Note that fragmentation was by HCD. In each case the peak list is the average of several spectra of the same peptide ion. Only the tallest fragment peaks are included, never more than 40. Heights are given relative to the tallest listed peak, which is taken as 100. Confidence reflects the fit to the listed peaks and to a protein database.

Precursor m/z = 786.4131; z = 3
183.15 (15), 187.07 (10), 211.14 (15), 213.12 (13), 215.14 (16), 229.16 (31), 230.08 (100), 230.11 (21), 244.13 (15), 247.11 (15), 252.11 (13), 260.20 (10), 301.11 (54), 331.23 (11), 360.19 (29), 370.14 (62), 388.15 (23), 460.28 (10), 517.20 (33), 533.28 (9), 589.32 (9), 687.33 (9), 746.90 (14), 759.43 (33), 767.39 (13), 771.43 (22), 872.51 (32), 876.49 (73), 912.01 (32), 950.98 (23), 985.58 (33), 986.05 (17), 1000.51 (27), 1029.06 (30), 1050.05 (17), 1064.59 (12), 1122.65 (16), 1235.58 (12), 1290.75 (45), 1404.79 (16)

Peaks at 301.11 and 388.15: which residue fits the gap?
The interval measures 87.04 and matches serine (S), residue mass 87.03.

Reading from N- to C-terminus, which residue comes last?
Lysine, K.

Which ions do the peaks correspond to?
internal PL-CO at 183.15, internal PL at 211.14, b2 at 230.08, internal AAS at 230.11, internal HN at 252.11, y2 at 260.20, b3 at 301.11, y3 at 331.23, b4-H2O at 370.14, b4 at 388.15, y4 at 460.28, b5-H2O at 517.20, y5 at 589.32, y7 at 759.43, y14++ at 771.43, y8 at 872.51, y16++ at 876.49, y17++ at 912.01, y19++ at 1029.06, y20++ at 1064.59, y10 at 1122.65, b12 at 1235.58, y12 at 1290.75, y13 at 1404.79

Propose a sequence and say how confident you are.
[+43.0058]-DAASFAPLHNPAHLIGIEEALK
Match probability: 0.99

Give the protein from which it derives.
Acetate kinase (ackA, P0A6A3), residues 115 to 136.

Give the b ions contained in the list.
b2, b3, b4 and b12.